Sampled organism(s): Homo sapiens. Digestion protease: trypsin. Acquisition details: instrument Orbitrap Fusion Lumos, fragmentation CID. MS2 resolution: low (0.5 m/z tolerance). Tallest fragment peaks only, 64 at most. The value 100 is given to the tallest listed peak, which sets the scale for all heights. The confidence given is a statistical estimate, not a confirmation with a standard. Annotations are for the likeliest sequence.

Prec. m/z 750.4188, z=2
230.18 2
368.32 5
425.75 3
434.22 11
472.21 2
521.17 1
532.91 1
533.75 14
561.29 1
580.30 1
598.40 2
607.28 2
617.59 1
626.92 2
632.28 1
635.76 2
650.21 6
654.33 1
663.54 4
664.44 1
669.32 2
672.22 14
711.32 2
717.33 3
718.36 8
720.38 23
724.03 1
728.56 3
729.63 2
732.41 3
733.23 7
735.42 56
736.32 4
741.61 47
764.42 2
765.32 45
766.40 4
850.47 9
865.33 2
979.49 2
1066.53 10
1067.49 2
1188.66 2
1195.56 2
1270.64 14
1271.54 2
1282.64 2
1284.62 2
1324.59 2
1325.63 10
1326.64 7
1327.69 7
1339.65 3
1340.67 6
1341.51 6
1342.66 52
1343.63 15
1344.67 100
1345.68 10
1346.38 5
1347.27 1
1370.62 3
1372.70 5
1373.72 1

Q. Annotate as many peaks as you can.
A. y2 +K[TMTpro]R (607.28); y3 +Q (735.42); y4 +D (850.47); y4^2 (425.75); y5 +E (979.49); y6 +S (1066.53); y6^2 (533.75); b1 +[TMTpro]-E (434.22); b3 +SE (650.21); b4 +D (765.32); b6 +QK[TMTpro] (1325.63); y3-18 (717.33); y3-17 (718.36); b3-18 (632.28); a5 (865.33); prec-18^2 (741.61); y3+i (736.32); b4+i (766.40); y6+i (1067.49); b6+i (1326.64)

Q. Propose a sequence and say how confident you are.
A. [TMTpro]-ESEDQK[TMTpro]R
Match confidence: firm

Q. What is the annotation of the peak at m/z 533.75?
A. The signal at m/z 533.75 corresponds to y6^2, namely the last 6 residues (SEDQKR), charge 2+.

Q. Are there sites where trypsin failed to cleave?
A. The chain stayed uncut after K6, which makes 1.

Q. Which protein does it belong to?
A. MICOS complex subunit MIC19 (CHCHD3, Q9NX63), residues 78 to 84.